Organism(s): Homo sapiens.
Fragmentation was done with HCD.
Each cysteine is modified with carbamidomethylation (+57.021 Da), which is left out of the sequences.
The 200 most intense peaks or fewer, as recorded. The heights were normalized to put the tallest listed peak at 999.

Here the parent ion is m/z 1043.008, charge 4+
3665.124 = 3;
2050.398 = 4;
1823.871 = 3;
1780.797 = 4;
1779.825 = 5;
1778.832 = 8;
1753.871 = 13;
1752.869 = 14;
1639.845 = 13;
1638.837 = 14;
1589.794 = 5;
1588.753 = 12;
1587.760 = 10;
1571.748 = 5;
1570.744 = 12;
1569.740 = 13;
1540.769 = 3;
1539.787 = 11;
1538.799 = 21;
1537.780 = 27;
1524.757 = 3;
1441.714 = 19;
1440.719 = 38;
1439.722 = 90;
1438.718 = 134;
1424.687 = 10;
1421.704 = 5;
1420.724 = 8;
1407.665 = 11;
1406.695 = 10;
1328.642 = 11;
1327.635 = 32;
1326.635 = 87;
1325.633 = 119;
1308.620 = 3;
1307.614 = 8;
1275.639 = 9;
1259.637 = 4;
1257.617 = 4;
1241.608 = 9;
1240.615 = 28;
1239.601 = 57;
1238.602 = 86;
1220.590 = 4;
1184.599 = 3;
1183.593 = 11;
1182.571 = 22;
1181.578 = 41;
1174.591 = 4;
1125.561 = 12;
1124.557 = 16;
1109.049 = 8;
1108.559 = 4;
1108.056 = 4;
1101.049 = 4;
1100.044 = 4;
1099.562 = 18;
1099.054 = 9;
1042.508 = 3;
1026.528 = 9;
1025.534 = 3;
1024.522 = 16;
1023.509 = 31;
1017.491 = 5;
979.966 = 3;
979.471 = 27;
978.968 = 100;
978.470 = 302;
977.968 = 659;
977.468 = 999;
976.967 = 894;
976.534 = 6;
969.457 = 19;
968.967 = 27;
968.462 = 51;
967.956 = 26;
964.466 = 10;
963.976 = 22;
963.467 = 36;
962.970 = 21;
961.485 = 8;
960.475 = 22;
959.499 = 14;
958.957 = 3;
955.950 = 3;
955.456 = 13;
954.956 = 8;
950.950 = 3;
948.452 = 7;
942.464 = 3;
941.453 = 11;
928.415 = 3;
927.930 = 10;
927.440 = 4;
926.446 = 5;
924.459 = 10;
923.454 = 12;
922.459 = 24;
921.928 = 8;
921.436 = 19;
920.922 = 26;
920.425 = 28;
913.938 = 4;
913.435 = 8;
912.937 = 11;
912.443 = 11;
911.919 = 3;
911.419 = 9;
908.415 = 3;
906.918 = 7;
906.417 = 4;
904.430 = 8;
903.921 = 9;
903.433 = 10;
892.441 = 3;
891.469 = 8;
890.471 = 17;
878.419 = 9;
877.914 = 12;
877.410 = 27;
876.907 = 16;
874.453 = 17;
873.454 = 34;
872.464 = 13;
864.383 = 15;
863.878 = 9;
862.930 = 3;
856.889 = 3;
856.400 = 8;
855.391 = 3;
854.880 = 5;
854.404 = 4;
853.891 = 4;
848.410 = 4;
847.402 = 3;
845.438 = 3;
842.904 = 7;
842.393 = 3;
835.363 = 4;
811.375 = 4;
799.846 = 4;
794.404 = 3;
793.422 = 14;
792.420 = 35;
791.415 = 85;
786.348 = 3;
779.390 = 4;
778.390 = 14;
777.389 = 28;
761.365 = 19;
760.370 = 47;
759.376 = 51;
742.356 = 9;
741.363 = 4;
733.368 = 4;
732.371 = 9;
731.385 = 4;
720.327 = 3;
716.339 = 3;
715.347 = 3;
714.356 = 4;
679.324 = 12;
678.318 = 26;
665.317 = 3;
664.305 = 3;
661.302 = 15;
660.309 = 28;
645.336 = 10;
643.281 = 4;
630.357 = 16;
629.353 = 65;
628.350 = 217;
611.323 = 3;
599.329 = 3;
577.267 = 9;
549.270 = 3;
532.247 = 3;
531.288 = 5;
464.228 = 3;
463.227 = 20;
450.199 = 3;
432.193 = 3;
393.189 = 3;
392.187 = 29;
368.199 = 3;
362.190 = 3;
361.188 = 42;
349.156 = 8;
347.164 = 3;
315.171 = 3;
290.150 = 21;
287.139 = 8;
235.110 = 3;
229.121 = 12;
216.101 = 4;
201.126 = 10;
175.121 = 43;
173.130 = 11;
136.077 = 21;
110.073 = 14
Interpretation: ETTFNSIM[Oxidation]KCDVDIRKDLYANTVLSGGTTMYPGIADR
Chance of being right: 90%
Modified residues: oxidation on M8
Molecular formula: C178H286N48O61S3
Explained intensity: 27%
Residues whose order the peaks leave open: E1-K16, D17-A20, P32-I34
Assignments: 175.12 (y1), 290.15 (y2), 361.19 (y3), 628.35 (y6), 791.42 (y7), 922.46 (y8), 1023.51 (y9), 1124.56 (y10), 1181.58 (y11), 1238.60 (y12), 1325.63 (y13), 1438.72 (y14), 1537.78 (y15), 1638.84 (y16), 1752.87 (y17), 1108.06 (y21^2), 611.32 (y6-17), 1220.59 (y12-18), 1307.61 (y13-18), 1421.70 (y14-17), 1099.05 (y21-18^2), 216.10 (internal GGT), 287.14 (internal ANT), 315.17 (internal NSI), 349.16 (internal FNS), 392.19 (internal DLY), 463.23 (internal DLYA), 136.08 (imm Y), 362.19 (y3 isotope), 393.19 (internal DLY isotope), 464.23 (internal DLYA isotope), 629.35 (y6 isotope), 630.36 (y6 2nd isotope), 792.42 (y7 isotope), 793.42 (y7 2nd isotope), 1099.56 (y21-18^2 isotope), 1108.56 (y21^2 isotope), 1125.56 (y10 isotope), 1239.60 (y12 isotope), 1240.62 (y12 2nd isotope), 1241.61 (y12 3rd isotope), 1308.62 (y13-18 isotope), 1326.64 (y13 isotope), 1327.64 (y13 2nd isotope), 1328.64 (y13 3rd isotope), 1439.72 (y14 isotope), 1440.72 (y14 2nd isotope), 1441.71 (y14 3rd isotope), 1639.85 (y16 isotope), 1753.87 (y17 isotope)